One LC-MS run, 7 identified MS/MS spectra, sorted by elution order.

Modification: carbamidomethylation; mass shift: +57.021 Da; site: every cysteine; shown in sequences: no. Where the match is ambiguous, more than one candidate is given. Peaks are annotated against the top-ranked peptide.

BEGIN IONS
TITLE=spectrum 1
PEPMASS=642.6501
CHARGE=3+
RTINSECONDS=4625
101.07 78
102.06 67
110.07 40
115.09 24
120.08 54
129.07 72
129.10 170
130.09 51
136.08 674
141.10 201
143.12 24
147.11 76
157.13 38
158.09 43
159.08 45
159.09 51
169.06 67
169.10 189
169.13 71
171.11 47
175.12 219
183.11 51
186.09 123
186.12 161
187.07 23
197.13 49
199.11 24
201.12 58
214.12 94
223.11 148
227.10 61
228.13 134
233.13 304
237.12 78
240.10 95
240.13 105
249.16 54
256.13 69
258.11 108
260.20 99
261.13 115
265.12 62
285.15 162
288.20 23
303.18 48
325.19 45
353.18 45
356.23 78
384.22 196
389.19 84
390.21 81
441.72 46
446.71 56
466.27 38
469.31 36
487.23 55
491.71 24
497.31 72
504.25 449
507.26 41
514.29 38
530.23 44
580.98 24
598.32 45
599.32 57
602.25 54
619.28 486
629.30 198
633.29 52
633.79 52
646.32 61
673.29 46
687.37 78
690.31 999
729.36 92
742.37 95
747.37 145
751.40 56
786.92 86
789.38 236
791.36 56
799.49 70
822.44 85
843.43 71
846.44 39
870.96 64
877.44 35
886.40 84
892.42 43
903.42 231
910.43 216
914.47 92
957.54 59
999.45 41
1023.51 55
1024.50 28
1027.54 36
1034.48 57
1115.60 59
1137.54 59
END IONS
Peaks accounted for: y1 175.12 | y3 303.18 | y4 390.21 | y5 504.25 | y6 619.28 | y7 690.31 | y8 789.38 | y9 903.42 | b2 261.13 | b3 389.19 | b5 646.32 | b6 747.37 | b7 910.43 | b8 1023.51 | y1-NH3 158.09 | y5-NH3 487.23 | y6-NH3 602.25 | y7-NH3 673.29 | y9-NH3 886.40 | b2-CH4SO 197.13 | b3-CH4SO 325.19 | b5-NH3 629.30 | b6-H2O 729.36 | b7-CH4SO 846.44 | b7-H2O 892.42 | b7-H2O^2+ 446.71 | a2 233.13 | int GA 129.07 | int VA-CO 143.12 | int AD-CO 159.08 | int VA 171.11 | int NV-CO 186.12 | int AD 187.07 | int NV 214.12 | int LN 228.13 | int TY-CO 237.12 | int TY 265.12 | int NVA 285.15 | imm. Q 101.07 | imm. E 102.06 | imm. Y 136.08
Interpretation: M[+15.9949]IQKETYLNVADNSGAR
Assignment confidence: 99%
Bond coverage: 13 of 16
Order not fixed by the main ion series: M1-I2, K4-E5, G15-A16

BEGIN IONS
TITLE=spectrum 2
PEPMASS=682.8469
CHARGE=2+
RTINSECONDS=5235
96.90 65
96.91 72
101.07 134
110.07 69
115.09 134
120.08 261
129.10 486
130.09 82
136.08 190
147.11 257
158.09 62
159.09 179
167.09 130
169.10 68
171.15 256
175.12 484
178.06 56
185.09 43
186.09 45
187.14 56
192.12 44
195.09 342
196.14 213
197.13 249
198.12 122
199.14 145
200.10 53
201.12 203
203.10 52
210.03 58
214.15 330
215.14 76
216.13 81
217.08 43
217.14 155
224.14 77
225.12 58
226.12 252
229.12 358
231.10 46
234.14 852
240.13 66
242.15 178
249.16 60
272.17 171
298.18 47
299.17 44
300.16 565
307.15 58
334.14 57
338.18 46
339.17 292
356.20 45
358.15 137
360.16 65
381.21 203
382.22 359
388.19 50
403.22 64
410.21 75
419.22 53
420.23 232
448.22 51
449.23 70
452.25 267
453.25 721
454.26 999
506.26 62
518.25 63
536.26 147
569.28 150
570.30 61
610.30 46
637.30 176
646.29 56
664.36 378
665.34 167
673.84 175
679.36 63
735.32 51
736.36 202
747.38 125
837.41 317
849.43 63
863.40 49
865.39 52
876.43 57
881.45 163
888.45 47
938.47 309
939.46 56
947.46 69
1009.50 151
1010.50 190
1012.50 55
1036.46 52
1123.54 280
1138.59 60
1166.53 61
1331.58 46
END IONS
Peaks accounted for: y1 175.12 | y4 506.26 | y5 637.30 | y6 736.36 | y7 837.41 | y9 1009.50 | y10 1123.54 | b2 242.15 | y1-NH3 158.09 | b2-H2O 224.14 | b2-NH3 225.12 | b3-H2O 338.18 | b3-NH3 339.17 | b4-NH3 410.21 | a1 101.07 | a2 214.15 | parent-H2O^2+ 673.84 | int LNA 299.17 | int MTT 334.14 | y9 iso1 1010.50
Interpretation: QLNATTVMTTER
Assignment confidence: 99%
Bond coverage: 7 of 11
Order not fixed by the main ion series: Q1-L2, A4-T5, T9-E11

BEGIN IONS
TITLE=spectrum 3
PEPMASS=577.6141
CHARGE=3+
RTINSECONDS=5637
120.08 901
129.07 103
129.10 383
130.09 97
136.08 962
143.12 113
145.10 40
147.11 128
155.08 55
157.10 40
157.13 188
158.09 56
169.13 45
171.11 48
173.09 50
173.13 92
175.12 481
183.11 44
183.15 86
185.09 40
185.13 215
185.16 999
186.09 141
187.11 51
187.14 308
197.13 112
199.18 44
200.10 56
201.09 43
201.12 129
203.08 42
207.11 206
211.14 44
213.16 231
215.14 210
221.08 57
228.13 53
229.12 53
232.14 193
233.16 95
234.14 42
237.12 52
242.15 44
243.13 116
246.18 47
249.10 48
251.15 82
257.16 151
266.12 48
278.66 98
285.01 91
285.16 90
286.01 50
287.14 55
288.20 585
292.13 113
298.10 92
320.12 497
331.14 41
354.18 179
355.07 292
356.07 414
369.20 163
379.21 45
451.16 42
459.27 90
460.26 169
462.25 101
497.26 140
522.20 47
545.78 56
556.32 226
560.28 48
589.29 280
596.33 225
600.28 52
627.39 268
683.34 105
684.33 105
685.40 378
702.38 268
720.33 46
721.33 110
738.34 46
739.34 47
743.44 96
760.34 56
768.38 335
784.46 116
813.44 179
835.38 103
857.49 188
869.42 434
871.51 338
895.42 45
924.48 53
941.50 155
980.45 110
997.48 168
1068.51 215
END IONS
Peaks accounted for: y1 175.12 | y2 288.20 | y4 460.26 | y5 589.29 | y6 702.38 | y8^2+ 497.26 | b2 266.12 | b3 379.21 | b6 738.34 | y1-NH3 158.09 | b2-NH3 249.10 | b6-H2O 720.33 | imm. Y 136.08
Interpretation: QHIEETYQIEGDLR
Assignment confidence: 99%
Bond coverage: 8 of 13
Order not fixed by the main ion series: Q1-H2, E4-T6, Y7-Q8, G11-D12

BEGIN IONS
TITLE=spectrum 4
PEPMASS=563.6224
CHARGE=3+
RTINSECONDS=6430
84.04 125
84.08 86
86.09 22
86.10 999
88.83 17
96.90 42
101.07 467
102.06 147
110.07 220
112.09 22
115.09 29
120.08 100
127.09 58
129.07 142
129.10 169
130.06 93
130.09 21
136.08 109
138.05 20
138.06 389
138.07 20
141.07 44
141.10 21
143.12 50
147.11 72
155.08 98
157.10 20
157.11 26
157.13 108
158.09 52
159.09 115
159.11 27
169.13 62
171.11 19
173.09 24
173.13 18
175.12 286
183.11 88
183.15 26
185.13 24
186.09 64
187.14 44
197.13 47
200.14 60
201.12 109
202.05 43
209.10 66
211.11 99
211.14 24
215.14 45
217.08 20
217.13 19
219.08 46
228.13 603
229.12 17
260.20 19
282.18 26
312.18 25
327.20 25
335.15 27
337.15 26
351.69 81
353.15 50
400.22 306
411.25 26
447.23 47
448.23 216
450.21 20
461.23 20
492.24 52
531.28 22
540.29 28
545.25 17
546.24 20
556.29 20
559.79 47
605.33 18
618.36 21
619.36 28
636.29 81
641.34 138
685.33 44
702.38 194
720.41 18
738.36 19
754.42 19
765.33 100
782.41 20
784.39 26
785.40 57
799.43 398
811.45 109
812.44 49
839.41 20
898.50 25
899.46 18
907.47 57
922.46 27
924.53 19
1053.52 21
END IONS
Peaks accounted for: y1 175.12 | y2 312.18 | y3 411.25 | y4 540.29 | y5 641.34 | y6 754.42 | y7 811.45 | y8 924.53 | b2 209.10 | b4 353.15 | b5 450.21 | b6 636.29 | b7 765.33 | y1-H2O 157.11 | y1-NH3 158.09 | b4-H2O 335.15 | imm. E-H2O 84.04 | imm. L/I 86.10 | imm. E 102.06 | imm. H 110.07 | imm. R-NH3 112.09 | imm. W 159.09
Interpretation: HAGSPWELGLTEVHR
Assignment confidence: 99%
Bond coverage: 12 of 14
Order not fixed by the main ion series: H1-A2, G3-S4
Looks chimeric with: LNVPPLTSER, charge 2, m/z 563.32; its peaks: b2 228.13 | b3 327.20 | y4 492.24 | y5 605.33 | y6 702.38 | y7 799.43 | y8 898.50

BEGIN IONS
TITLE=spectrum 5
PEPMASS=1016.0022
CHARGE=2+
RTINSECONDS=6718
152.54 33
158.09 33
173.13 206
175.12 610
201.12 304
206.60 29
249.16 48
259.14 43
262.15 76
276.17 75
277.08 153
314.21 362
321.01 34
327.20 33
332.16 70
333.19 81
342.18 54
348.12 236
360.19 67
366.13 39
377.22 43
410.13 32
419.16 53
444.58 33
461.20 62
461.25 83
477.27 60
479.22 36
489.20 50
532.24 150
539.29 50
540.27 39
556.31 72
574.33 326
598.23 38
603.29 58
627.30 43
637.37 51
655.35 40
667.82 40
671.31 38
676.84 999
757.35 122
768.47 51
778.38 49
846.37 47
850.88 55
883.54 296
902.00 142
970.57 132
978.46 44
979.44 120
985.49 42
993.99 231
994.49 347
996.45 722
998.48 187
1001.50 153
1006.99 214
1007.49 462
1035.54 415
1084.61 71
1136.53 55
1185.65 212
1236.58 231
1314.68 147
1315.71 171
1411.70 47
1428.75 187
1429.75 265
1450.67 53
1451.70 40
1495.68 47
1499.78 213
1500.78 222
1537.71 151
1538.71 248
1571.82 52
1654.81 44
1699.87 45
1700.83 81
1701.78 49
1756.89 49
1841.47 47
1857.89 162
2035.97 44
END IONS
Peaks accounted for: y1 175.12 | y2 276.17 | y3 377.22 | y4 540.27 | y5 671.31 | y9 996.45 | y11^2+ 627.30 | y12^2+ 676.84 | b2 201.12 | b3 314.21 | b4 477.27 | b9 1035.54 | y1-NH3 158.09 | y2-NH3 259.14 | y9-NH3 979.44 | y11-NH3 1236.58 | y13-NH3 1450.67 | y14-NH3 1537.71 | y15-NH3^2+ 850.88 | a2 173.13 | parent-H2O^2+ 1006.99 | parent-NH3^2+ 1007.49 | int YSD 366.13 | int LYSD 479.22 | y14-NH3 iso1 1538.71
Interpretation: SLLYSDVTRPGGNMYTTR
Assignment confidence: 99%
Bond coverage: 11 of 17
Order not fixed by the main ion series: S1-L2, S5-D6, T8-R9, P10-N13

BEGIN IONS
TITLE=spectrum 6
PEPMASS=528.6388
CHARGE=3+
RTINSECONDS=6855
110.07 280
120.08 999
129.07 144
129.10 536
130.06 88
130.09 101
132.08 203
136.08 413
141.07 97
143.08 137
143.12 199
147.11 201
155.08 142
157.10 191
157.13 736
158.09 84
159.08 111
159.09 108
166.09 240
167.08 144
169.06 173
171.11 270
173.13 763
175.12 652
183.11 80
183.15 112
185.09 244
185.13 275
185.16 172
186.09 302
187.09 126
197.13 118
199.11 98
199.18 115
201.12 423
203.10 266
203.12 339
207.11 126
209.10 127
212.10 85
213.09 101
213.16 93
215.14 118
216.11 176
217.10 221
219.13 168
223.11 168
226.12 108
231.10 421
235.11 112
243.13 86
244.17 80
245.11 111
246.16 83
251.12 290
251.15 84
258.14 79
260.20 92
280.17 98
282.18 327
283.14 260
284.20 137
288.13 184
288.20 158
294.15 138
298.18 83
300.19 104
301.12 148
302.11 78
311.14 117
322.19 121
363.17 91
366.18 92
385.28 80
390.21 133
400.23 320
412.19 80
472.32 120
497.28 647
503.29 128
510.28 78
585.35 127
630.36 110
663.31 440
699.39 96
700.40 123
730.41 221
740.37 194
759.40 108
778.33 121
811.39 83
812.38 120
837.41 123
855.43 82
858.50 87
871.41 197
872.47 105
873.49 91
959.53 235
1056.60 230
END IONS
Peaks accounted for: y1 175.12 | y2 246.16 | y4 472.32 | y6 730.41 | y7 858.50 | y9 1056.60 | y10^2+ 585.35 | y12^2+ 700.40 | b2 185.13 | y1-NH3 158.09 | a2 157.13
Interpretation: ALTELPTKEELIAR
Assignment confidence: 90%
Bond coverage: 8 of 13
Order not fixed by the main ion series: A1-L2, T3-E4, P6-T7

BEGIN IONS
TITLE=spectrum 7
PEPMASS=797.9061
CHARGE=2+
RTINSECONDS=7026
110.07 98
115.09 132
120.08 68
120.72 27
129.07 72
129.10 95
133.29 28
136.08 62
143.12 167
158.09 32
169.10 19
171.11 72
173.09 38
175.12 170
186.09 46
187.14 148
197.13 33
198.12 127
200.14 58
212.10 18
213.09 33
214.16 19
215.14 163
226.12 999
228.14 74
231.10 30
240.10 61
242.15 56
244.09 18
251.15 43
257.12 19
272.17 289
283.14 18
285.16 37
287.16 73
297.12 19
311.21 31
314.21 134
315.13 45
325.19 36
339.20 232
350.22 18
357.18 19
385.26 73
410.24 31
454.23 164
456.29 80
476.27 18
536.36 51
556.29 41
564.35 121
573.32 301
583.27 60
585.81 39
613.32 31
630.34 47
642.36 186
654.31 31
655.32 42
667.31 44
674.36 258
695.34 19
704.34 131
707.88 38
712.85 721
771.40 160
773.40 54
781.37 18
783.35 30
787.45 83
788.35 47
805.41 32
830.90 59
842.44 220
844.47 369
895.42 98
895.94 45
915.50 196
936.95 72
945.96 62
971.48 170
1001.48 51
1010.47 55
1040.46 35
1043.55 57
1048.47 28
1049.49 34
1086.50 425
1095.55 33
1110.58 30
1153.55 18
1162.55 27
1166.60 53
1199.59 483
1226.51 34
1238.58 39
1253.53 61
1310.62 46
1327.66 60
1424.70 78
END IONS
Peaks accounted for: y1 175.12 | y2 272.17 | y3 385.26 | y4 456.29 | y6 642.36 | y7 771.40 | y8 842.44 | y9 971.48 | y10 1086.50 | y11 1199.59 | y12 1327.66 | y13 1424.70 | y13^2+ 712.85 | b2 171.11 | b10 1010.47 | y1-NH3 158.09 | y12-NH3 1310.62 | y12-H2O^2+ 655.32 | y13-NH3^2+ 704.34 | a2 143.12 | int VPQ 325.19 | int PQI 339.20 | int QID 357.18 | int PQID 454.23 | int PQIDE 583.27
Interpretation: AVPQIDEAEGEALPR
Assignment confidence: 99%
Bond coverage: 13 of 14
Order not fixed by the main ion series: A1-V2

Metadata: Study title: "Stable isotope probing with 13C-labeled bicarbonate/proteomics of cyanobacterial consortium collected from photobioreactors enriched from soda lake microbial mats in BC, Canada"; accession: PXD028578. Cell pellets lysed in SDT buffer with bead beating and heating; FASP tryptic digestion; nanoLC on 50 cm PepMap C18 column, 260 min gradient, Q Exactive Plus Orbitrap; 13C/12C of peptides by Calis-p. Recorded for this sample: organism: cyanobacterial consortium (Candidatus Phormidium alkaliphilum with heterotrophic bacteria); material: cell pellet; treatment: 13C-bicarbonate (2% 13C); setting: stirred photobioreactor, 16:8 h light:dark. Digestion of the proteins employed trypsin. Fragmentation mode: HCD.